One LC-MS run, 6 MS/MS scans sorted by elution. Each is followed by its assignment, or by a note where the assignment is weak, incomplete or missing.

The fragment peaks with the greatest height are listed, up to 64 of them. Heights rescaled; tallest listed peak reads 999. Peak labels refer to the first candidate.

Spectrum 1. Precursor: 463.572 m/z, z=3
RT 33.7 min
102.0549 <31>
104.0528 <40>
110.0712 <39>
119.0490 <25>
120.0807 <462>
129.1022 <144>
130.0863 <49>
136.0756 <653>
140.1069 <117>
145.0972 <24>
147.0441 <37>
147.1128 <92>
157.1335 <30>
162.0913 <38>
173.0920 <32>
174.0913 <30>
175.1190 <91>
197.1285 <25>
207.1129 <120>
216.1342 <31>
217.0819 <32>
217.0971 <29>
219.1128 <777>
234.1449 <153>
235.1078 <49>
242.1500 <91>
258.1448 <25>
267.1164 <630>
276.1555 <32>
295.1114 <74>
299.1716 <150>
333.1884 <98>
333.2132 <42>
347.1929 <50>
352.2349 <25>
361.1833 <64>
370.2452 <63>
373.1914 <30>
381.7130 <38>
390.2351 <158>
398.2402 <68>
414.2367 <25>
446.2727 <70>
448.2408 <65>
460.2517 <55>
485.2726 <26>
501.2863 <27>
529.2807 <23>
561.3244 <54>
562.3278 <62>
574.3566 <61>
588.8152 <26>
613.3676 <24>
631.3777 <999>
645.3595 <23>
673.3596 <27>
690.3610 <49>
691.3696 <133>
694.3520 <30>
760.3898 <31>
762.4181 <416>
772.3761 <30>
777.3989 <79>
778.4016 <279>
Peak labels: nothing assigned
Rank 1: not identified

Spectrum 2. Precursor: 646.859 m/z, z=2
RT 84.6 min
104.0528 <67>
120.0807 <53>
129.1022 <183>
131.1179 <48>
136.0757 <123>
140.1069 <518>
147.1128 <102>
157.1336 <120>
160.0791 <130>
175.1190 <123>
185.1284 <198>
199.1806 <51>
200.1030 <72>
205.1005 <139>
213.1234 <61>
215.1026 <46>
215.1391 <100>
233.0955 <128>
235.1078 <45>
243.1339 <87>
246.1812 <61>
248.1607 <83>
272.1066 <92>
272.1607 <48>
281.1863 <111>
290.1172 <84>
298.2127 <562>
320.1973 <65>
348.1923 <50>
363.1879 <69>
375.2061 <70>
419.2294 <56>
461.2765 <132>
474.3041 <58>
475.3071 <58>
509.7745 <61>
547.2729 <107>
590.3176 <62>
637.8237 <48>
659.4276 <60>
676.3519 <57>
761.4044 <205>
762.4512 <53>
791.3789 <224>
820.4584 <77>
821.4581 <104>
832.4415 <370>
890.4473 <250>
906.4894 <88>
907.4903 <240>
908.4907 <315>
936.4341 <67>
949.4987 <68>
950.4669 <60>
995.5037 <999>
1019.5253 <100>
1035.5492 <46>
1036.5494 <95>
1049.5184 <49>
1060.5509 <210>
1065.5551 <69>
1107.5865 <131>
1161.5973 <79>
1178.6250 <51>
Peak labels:
  147.1128 y1+
  246.1812 y2+
  547.2729 y5+
  761.4044 y7+
  832.4415 y8+
  995.5037 y9+
  590.3176 y10++
  298.2127 b2+
  461.2765 b3+
  129.1022 y1-H2O+
  281.1863 b2-NH3+
  272.1607 internal LTG
  348.1923 internal YAL
  419.2294 internal K(+56.03)YA
  136.0757 immonium Y
Rank 1: LK(+56.03)YALTGDEVK
P(correct): 90%
Alternative assignments: n/a
Formula: C59H97N13O19

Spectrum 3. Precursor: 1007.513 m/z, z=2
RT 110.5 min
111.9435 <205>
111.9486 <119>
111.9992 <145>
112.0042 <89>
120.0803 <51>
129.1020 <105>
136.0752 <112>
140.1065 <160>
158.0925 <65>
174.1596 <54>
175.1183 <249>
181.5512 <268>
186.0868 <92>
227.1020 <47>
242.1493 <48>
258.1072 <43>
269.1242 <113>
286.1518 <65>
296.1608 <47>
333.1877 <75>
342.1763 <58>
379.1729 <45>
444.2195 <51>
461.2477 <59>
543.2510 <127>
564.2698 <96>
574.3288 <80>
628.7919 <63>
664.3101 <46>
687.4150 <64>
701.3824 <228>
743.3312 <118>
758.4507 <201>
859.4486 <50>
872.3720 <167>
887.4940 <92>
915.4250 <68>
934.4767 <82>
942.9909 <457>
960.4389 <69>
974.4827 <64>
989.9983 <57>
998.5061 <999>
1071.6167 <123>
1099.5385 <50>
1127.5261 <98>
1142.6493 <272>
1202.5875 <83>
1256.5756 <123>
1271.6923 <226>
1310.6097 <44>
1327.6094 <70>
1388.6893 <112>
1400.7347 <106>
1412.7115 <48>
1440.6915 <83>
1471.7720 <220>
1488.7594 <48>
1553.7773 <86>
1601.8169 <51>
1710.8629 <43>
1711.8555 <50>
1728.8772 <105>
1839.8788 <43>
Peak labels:
  175.1183 y1+
  333.1877 y3+
  461.2477 y4+
  574.3288 y5+
  687.4150 y6+
  758.4507 y7+
  887.4940 y8+
  1071.6167 y9+
  1142.6493 y10+
  1271.6923 y11+
  1400.7347 y12+
  1471.7720 y13+
  1728.8772 y15+
  942.9909 y16++
  286.1518 b2+
  543.2510 b4+
  743.3312 b6+
  872.3720 b7+
  1127.5261 b9+
  564.2698 b9++
  1256.5756 b10+
  628.7919 b10++
  1327.6094 b11+
  664.3101 b11++
  1440.6915 b12+
  1553.7773 b13+
  158.0925 y1-NH3+
  444.2195 y4-NH3+
  1710.8629 y15-H2O+
  1711.8555 y15-NH3+
  934.4767 y16-NH3++
  269.1242 b2-NH3+
  1099.5385 a9+
  998.5061 precursor-H2O++
  242.1493 internal LQ
  258.1072 internal QE
Rank 1: ERQEAEEAK(+56.03)EALLQASR
P(correct): 90%
Alternative assignments: n/a
Formula: C83H140N26O32

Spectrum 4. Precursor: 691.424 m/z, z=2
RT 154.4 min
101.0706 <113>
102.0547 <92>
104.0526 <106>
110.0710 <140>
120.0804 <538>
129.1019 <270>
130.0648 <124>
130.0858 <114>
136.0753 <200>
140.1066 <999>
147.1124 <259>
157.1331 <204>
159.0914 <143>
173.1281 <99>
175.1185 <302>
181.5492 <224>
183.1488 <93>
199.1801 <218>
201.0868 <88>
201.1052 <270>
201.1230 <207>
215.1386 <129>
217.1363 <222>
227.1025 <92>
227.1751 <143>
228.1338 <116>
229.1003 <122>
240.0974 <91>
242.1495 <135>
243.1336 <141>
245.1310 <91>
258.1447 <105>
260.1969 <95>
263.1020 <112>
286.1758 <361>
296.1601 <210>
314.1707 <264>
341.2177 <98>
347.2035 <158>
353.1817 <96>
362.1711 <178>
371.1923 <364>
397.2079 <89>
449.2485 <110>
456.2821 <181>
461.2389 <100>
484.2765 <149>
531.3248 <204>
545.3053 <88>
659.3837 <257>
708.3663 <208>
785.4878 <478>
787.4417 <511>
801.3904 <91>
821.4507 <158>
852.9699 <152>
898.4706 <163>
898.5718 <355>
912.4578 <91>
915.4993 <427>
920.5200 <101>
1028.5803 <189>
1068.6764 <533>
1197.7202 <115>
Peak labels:
  147.1124 y1+
  260.1969 y2+
  785.4878 y7+
  898.5718 y8+
  1068.6764 y10+
  1197.7202 y11+
  314.1707 b2+
  371.1923 b3+
  484.2765 b4+
  129.1019 y1-H2O+
  130.0858 y1-NH3+
  296.1601 b2-H2O+
  353.1817 b3-H2O+
  157.1331 a1+
  286.1758 a2+
  456.2821 a4+
  341.2177 internal NLL
  101.0706 immonium Q
  102.0547 immonium E
Rank 1: K(+56.03)EGLLGLQNLLK
P(correct): 90%
Alternative assignments: n/a
Formula: C63H112N16O18

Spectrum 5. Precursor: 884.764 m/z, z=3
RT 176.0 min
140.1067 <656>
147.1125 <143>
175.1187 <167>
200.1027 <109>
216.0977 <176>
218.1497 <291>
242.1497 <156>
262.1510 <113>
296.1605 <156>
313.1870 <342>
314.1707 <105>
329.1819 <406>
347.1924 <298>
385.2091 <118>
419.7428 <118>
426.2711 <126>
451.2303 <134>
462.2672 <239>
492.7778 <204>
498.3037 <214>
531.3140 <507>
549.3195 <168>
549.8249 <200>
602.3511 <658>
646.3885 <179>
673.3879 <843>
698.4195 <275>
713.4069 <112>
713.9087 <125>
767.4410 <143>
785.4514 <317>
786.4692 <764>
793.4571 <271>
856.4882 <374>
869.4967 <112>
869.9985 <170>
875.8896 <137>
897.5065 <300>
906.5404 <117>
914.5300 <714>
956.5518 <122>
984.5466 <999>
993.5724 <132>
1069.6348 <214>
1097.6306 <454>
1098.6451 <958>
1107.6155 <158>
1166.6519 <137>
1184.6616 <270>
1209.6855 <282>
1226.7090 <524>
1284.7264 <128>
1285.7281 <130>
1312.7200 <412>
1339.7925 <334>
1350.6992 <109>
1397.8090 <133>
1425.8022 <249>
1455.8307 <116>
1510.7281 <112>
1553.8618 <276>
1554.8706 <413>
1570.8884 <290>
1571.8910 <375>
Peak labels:
  175.1187 y1+
  262.1510 y2+
  462.2672 y4+
  646.3885 y5+
  793.4571 y6+
  906.5404 y7+
  993.5724 y8+
  1107.6155 y9+
  1350.6992 y11+
  1510.7281 y12+
Rank 1: GQC(+57.02)DLELINVC(+57.02)NENSLFK(+56.03)SLSR
P(correct): 40%
Alternative assignments: n/a

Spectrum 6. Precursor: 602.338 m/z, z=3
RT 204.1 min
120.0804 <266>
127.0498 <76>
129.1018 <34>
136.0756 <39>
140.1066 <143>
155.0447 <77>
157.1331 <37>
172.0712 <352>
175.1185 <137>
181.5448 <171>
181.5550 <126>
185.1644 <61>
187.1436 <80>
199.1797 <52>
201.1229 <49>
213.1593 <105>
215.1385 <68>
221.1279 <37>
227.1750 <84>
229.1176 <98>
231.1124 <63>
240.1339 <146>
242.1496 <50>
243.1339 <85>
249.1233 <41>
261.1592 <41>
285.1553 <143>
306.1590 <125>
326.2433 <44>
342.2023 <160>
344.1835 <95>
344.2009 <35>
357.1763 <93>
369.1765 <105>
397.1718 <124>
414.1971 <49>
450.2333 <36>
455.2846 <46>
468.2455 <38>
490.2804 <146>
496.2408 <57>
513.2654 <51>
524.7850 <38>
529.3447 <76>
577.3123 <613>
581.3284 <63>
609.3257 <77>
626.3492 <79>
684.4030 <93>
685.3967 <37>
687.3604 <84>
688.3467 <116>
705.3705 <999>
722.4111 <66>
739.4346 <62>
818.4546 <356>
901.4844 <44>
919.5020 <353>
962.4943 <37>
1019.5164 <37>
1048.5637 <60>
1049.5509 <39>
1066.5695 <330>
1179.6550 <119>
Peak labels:
  175.1185 y1+
  306.1590 y2+
  490.2804 y3+
  577.3123 y4+
  705.3705 y5+
  818.4546 y6+
  919.5020 y7+
  1066.5695 y8+
  1179.6550 y9+
  172.0712 b2+
  285.1553 b3+
  414.1971 b4+
  513.2654 b5+
  626.3492 b6+
  739.4346 b7+
  687.3604 y5-H2O+
  688.3467 y5-NH3+
  344.1835 y5-H2O++
  901.4844 y7-H2O+
  1048.5637 y8-H2O+
  1049.5509 y8-NH3+
  524.7850 y8-H2O++
  581.3284 y9-H2O++
  155.0447 b2-NH3+
  397.1718 b4-NH3+
  496.2408 b5-NH3+
  609.3257 b6-NH3+
  722.4111 b7-NH3+
  185.1644 internal VL-CO
  187.1436 internal TI-CO
  199.1797 internal LL-CO
  201.1229 internal EV-CO
  213.1593 internal VL
  215.1385 internal TI
  221.1279 internal FT-CO
  227.1750 internal LL
  229.1176 internal EV
  231.1124 internal FT-H2O
  242.1496 internal IQ
  243.1339 internal LE
  249.1233 internal FT
  261.1592 internal LF
  326.2433 internal VLL
  342.2023 internal LEV
  357.1763 internal NLE
  455.2846 internal LEVL
  120.0804 immonium F
Rank 1: GNLEVLLFTIQSK(+56.03)MR
P(correct): 90%
Alternative assignments: n/a
Formula: C81H137N21O23S

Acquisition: The study covers Escherichia coli and Homo sapiens. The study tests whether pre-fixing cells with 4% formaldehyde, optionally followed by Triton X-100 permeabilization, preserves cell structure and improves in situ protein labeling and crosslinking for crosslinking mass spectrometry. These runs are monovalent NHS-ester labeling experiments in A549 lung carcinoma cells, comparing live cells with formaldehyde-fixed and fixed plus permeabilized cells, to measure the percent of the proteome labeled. Experimental condition: strain: A549; material: cells; treatment: 4% formaldehyde fixation; dose: 1 mM labeling reagent; time: 30 min labeling; medium: Ham's F-12K with 10% FBS. The protein sample was treated with trypsin for digestion. The peptide ions were fragmented by HCD; the mass spectrometer was Orbitrap Eclipse.